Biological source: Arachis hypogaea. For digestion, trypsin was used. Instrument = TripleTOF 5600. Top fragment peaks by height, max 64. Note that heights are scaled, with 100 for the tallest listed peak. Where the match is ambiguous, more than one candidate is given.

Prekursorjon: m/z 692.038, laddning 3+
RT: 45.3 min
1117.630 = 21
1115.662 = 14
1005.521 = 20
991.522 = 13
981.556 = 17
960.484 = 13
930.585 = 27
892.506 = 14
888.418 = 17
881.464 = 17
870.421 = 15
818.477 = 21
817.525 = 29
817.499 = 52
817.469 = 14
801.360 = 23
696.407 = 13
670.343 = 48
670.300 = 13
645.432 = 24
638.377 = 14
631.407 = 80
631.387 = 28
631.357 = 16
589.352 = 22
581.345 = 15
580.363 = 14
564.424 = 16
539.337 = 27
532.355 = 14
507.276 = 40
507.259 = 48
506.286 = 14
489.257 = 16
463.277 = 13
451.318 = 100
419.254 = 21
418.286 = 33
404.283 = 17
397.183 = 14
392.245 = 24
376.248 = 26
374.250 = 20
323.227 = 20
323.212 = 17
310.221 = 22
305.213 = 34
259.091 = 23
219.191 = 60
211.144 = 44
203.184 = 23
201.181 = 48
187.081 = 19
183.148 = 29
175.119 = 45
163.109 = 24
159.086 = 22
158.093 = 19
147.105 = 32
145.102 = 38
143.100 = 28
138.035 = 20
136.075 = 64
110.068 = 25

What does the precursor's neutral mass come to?
2073.092 Da, calculated as (m/z − 1.00728) × 3.

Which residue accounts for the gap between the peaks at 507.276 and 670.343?
Delta = 163.067; match: tyrosine (Y) (residue mass 163.063).

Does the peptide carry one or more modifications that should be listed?
Yes, specifically an iTRAQ 8-plex tag on the N-terminus and deamidation on N2.

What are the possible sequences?
(+304.21)-SN(+0.98)YMSAGQISVPIVFR (confidence 99%)

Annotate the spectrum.
136.075  Y immonium
158.093  y(1)-NH3
175.119  y(1)
305.213  whole tag
392.245  b(1)
489.257  b(2)-H2O
507.276  b(2)
631.387  y(5)
670.343  b(3)
801.360  b(4)
817.499  y(7)
888.418  b(5)
930.585  y(8)
1115.662  y(10)

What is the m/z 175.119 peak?
Ion y(1) is the peak at m/z 175.119: the last residue (R), charge 1+.

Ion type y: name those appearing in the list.
y1, y5, y7, y8 and y10.